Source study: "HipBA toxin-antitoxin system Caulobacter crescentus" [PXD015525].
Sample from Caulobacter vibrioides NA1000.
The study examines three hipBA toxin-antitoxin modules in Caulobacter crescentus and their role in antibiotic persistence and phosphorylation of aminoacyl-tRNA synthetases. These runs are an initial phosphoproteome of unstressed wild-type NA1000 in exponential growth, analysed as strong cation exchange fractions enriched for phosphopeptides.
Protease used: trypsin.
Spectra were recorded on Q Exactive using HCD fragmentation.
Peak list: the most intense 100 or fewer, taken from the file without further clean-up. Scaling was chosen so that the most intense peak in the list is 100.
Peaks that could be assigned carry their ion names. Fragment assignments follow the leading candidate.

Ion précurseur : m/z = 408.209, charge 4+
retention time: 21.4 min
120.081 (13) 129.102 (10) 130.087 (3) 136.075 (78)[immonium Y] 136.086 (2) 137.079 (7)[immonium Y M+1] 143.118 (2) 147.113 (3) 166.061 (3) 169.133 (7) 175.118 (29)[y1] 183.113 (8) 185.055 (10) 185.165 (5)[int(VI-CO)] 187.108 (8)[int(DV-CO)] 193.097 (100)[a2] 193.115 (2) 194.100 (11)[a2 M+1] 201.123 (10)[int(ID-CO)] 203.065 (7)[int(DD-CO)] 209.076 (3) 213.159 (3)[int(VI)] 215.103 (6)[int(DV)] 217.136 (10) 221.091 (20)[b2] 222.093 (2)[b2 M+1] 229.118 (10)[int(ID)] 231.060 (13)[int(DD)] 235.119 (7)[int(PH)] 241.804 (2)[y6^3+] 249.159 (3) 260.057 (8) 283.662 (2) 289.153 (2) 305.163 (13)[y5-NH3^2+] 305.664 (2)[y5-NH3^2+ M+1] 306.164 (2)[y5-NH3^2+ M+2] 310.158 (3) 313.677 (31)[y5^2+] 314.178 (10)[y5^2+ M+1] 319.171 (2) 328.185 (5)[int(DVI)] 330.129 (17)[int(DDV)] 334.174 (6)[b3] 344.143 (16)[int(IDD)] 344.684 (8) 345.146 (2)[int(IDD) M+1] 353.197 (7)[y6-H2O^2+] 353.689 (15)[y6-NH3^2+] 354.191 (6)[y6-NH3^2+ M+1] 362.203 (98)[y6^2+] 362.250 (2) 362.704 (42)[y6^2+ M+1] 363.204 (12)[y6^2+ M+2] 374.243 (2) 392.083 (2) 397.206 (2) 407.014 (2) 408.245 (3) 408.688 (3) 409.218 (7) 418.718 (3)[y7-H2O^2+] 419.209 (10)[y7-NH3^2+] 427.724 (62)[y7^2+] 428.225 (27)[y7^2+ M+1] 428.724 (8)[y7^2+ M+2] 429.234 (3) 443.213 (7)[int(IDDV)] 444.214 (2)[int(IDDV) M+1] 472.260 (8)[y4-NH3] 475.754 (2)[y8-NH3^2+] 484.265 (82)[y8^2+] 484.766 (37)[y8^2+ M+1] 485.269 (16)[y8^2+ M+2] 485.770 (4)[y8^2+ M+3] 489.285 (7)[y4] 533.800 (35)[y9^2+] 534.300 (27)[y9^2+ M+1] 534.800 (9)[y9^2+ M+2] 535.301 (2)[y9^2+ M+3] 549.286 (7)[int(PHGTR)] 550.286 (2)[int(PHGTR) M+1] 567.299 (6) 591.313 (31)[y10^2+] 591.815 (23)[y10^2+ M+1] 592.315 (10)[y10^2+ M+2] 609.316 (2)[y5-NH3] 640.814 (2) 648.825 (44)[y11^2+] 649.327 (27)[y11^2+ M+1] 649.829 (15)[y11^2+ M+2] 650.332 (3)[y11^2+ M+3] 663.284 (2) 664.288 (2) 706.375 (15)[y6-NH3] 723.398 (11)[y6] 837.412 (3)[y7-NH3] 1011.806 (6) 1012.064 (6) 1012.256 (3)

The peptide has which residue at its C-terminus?
R, that is, arginine.

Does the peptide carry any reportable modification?
None.

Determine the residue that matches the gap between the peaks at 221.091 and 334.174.
The separation is 113.083, consistent with leucine or isoleucine (L/I) at residue mass 113.084.

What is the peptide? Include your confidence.
GYIDDVIMPHGTRR
Certainty: 0.99

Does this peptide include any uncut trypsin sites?
missed=1; after R13.

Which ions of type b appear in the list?
b2 and b3.

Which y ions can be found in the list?
y1, y4, y5, y6, y7, y8, y9, y10 and y11.